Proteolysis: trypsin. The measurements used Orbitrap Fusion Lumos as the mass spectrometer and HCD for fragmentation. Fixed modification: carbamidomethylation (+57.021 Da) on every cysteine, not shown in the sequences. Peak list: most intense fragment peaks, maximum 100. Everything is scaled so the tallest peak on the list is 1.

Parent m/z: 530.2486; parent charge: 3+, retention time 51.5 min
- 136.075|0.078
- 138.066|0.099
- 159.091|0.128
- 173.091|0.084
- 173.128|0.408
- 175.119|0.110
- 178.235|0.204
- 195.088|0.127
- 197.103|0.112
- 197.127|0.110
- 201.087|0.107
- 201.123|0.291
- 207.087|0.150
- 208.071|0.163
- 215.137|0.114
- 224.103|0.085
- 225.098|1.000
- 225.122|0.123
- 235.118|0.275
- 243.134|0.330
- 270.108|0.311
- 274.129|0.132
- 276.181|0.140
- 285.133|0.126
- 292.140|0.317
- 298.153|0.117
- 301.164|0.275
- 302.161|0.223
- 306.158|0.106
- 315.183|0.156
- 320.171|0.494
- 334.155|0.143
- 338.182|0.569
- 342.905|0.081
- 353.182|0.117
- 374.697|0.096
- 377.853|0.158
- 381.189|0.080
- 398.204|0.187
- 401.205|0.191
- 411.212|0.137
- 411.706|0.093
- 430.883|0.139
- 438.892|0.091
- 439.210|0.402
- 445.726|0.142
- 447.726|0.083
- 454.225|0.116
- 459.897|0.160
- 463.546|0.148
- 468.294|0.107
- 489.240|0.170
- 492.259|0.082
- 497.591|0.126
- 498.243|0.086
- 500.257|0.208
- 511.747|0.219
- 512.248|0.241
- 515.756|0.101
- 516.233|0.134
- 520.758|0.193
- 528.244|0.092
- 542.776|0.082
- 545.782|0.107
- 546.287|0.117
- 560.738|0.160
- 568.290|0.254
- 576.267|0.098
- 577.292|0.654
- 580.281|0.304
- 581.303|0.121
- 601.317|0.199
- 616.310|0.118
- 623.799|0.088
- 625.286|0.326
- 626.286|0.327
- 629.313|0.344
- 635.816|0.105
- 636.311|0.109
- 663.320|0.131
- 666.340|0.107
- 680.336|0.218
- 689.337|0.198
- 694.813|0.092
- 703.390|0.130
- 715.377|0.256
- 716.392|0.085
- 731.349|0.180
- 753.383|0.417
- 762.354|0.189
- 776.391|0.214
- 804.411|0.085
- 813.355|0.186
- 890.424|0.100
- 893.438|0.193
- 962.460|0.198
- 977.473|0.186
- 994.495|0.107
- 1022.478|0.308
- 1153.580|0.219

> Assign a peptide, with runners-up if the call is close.
LSHPGHFWKS[+79.9663]AEL
How sure: 0.99

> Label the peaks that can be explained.
159.091 immonium W | 173.128 a2 | 201.123 b2 | 243.134 y2-H2O | 292.140 internal HPG | 306.158 b6-H2O^2 | 320.171 b3-H2O | 338.182 b3 | 401.205 y4-H3PO4 | 439.210 internal PGHF | 463.546 y11^3 | 492.259 b5 | 497.591 p-H3PO4^3 | 500.257 y8-H3PO4^2 | 545.782 b9^2 | 546.287 b9^2 isotope | 577.292 y10-H3PO4^2 | 601.317 a6 | 625.286 internal PGHFW | 626.286 y10^2 | 629.313 b6 | 680.336 b12-H3PO4^2 | 689.337 y12-H3PO4^2 | 694.813 y11^2 | 715.377 y6-H3PO4 | 753.383 internal PGHFWK | 776.391 b7 | 813.355 y6 | 962.460 b8 | 1153.580 y10-H3PO4